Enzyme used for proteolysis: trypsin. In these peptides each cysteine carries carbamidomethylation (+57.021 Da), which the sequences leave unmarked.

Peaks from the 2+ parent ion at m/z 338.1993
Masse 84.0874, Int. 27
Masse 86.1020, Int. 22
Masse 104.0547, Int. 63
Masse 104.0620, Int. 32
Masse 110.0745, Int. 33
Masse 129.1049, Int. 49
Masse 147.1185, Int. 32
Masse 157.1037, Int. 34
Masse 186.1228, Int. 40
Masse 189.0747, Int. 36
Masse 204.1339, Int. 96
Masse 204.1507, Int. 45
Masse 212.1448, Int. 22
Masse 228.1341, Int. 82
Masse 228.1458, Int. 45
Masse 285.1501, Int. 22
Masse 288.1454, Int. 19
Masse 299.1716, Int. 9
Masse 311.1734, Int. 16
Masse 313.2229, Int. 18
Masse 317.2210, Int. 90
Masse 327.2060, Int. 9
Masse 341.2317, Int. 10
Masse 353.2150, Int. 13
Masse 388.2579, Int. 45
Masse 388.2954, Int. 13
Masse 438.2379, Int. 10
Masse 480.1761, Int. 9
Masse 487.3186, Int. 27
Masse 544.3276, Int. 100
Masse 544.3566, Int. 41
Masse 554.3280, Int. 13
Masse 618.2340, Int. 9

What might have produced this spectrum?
{"MGVALGK": 0.95}

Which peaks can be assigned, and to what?
204.13 y2; 317.22 y3; 388.26 y4; 487.32 y5; 186.12 y2-H2O; 228.13 int(GVA); 104.05 imm M

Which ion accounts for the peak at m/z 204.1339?
That's y2 at m/z 204.1339, in other words the last 2 residues (GK), charge 1+.

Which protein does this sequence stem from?
Elongation factor G (fusA, P56002, Helicobacter pylori), residues 423 to 429.